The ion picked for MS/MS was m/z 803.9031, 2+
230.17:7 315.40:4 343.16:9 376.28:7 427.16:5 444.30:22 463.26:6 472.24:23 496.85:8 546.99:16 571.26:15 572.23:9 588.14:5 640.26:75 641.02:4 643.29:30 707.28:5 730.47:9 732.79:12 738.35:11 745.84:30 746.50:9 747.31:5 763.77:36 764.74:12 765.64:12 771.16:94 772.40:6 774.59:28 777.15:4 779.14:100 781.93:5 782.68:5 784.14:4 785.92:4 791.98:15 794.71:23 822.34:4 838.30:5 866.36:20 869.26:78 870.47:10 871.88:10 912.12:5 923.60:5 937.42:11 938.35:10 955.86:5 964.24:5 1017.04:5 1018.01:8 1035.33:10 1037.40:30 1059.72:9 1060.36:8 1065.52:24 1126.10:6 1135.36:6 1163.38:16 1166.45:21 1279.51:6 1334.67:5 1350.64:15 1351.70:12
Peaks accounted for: 572.23 y5 | 643.29 y6 +A | 869.26 y8 +PE | 343.16 b1 +[TMT6plex]-L | 472.24 b2 +E | 571.26 b3 +V | 738.35 b4 +S[Phospho] | 1035.33 b7 +PEA | 1163.38 b8 +Q | 427.16 y4-NH3 | 1037.40 y10-H3PO4 | 1166.45 y11-H3PO4 | 640.26 b4-H3PO4 | 866.36 b6-H3PO4 | 937.42 b7-H3PO4 | 1065.52 b8-H3PO4 | 1334.67 b11-H3PO4 | 444.30 y4 or a2 | 794.71 prec-H2O++
Possible peptides:
1. [TMT6plex]-LEVS[Phospho]PEAQPTAR - 99%
Mods: a TMT 6/10/11-plex tag on the N-terminus and phosphorylation on S4; Calculated monoisotopic mass: 1605.7966 Da; Mass error: -3.1 ppm; Share of listed intensity explained: 43%; Cleavages seen: 7 of 11; Source protein: Rab11 family-interacting protein 1 (RAB11FIP1, Q6WKZ4); Residues: 542-553; Precursor neutral mass: 1605.792 Da; Stretches of unproven order: P5-E6, P9-R12

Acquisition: The analysed material came from Homo sapiens. Conditions of this sample: strain: HEK293T; material: cells; extract: phosphopeptide enrichment (Fe-NTA); fraction: 2. Digestion: trypsin. Fragment spectra were generated by CID and measured on Orbitrap Fusion Lumos. Fragment tolerance: 0.5 m/z.